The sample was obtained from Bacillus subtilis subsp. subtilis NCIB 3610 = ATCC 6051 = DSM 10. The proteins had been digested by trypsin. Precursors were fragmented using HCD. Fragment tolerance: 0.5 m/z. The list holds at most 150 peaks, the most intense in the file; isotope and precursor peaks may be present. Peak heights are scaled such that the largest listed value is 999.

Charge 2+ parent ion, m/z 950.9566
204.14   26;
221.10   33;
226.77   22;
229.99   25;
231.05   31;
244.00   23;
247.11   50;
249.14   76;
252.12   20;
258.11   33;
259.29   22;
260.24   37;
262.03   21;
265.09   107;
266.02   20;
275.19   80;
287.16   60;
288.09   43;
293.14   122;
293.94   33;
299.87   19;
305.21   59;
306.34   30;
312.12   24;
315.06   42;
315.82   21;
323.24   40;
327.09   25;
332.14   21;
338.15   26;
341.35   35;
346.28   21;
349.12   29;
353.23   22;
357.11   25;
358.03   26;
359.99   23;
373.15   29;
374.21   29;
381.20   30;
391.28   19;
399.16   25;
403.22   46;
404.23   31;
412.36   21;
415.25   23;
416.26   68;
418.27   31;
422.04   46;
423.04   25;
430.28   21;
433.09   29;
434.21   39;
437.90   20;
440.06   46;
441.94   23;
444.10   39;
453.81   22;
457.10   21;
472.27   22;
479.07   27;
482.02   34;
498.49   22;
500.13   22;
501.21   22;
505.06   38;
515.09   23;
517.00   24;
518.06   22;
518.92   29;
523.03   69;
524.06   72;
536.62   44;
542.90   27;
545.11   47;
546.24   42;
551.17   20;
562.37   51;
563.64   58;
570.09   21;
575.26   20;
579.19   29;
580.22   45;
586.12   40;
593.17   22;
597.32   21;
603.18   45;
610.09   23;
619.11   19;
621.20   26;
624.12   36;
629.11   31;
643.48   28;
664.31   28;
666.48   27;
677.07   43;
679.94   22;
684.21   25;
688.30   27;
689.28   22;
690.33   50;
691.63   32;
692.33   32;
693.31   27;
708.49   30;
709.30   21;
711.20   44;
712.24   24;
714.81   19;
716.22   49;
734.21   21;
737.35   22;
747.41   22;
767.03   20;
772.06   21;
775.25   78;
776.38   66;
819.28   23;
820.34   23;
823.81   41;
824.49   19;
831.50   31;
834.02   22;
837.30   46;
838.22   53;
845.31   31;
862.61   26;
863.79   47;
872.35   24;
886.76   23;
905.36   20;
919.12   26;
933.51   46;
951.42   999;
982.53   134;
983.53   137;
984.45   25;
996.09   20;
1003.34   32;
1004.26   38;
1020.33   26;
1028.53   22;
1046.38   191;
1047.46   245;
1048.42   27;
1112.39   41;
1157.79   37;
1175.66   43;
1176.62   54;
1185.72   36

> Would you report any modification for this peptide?
Yes, it is modified: oxidation on M13.

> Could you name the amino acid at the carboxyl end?
It is lysine (K).

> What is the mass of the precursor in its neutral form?
With 1.00728 as the proton mass, (m/z − 1.00728) × 2 = 1899.899 Da.

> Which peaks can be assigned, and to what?
265.09 a2, 293.14 b2, 373.15 y3, 422.04 b3-H2O, 440.06 b3, 444.10 y4, 523.03 b4-H2O, 570.09 a5, 775.25 y7, 837.30 b7-H2O, 838.22 b7-NH3, 1046.38 y10

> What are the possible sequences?
EYFTGQEPSSPSM[+15.9949]ALLK
ID confidence: secure

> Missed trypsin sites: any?
No missed cleavages.

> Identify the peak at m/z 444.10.
mz=444.10; ion=y4; description=the last 4 residues (ALLK), charge 1+

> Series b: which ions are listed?
b2 and b3.

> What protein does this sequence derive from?
Bacilliredoxin BrxA (brxA, P54170), residues 95 to 111.